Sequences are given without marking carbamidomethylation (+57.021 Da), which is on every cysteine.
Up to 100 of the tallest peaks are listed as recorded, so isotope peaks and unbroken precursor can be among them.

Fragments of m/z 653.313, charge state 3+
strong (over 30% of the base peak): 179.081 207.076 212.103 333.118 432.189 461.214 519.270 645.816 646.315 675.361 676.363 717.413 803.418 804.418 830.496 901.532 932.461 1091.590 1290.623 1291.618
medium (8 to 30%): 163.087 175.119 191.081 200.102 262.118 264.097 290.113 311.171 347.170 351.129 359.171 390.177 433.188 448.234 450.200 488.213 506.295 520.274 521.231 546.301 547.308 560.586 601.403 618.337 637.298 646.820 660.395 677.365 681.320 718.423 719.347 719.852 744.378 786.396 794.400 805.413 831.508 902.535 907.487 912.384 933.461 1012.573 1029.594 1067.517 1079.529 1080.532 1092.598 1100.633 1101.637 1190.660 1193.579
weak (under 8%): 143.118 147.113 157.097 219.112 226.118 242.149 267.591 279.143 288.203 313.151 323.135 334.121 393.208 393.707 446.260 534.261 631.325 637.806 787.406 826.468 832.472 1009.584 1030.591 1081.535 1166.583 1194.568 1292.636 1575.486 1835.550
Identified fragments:
y1 175.119
y2 288.203
y3 448.234
y4 519.270
y5 618.337
y6 675.361
y7 803.418
y8 932.461
y9 1079.529
y10 1193.579
y11 1290.623
y11^2 645.816
y12^2 719.347
b1 207.076
b2 264.097
b3 351.129
b4 450.200
b5 521.231
y7-NH3 786.396
y11-NH3^2 637.298
b3-H2O 333.118
b4-H2O 432.189
a1 179.081
a3 323.135
internal GV 157.097
internal PN 212.103
internal AF 219.112
internal NF 262.118
internal FPN 359.171
internal PNFE 488.213
b3-H2O isotope 334.121
b4-H2O isotope 433.188
y4 isotope 520.274
y11-NH3^2 isotope 637.806
y11^2 isotope 646.315
y11^2 2nd isotope 646.820
y6 isotope 676.363
y6 2nd isotope 677.365
y12^2 isotope 719.852
y7-NH3 isotope 787.406
y7 isotope 804.418
y8 isotope 933.461
y9 isotope 1080.532
y9 2nd isotope 1081.535
y11 isotope 1291.618
Match: (carb)-YGSVAFPNFEQGVACLR, secure, 99%
Elemental formula: C87H128N24O26S | Theoretical neutral mass: 1956.9152 Da | Bonds covered: 16 of 16 | Measured neutral mass: 1956.917 Da | Order taken from the database: none

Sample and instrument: Species sampled: Homo sapiens. Conditions of this sample: strain: NB4; material: cells; medium: RPMI-1640; method: label-free nanoLC-MS/MS, Q Exactive, Top10 HCD. The protease here was trypsin. Fragmentation was done with HCD.